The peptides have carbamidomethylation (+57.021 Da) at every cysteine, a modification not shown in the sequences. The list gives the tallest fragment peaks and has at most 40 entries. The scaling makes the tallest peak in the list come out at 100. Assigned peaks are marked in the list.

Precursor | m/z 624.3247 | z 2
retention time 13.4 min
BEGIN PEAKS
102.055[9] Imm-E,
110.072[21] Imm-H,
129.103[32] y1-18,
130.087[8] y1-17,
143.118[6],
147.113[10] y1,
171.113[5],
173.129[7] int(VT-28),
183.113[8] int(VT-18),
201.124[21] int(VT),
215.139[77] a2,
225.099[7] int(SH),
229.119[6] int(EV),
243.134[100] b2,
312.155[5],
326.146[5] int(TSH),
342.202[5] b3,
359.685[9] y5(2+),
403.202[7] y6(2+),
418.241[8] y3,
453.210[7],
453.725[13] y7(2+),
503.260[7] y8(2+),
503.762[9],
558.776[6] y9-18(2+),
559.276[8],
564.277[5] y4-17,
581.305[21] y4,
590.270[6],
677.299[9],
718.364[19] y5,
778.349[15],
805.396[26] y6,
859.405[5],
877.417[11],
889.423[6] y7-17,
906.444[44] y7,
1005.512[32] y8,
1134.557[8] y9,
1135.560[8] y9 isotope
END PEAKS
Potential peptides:
1. IEVTSHYRDK - almost certain
Mods: none | Monoisotopic mass: 1246.6306 Da | Intensity explained: 86% | Bond coverage: 8 of 9 | Neutral mass: 1246.635 Da

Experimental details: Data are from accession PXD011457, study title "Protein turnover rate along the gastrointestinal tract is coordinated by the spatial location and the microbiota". Species of origin: Mus musculus. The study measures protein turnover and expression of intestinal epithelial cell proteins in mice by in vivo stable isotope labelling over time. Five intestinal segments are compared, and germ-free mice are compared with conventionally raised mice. Recorded for this sample: fraction: SAX fraction pH 11. Proteins were digested with trypsin. Tandem mass spectra were obtained by HCD.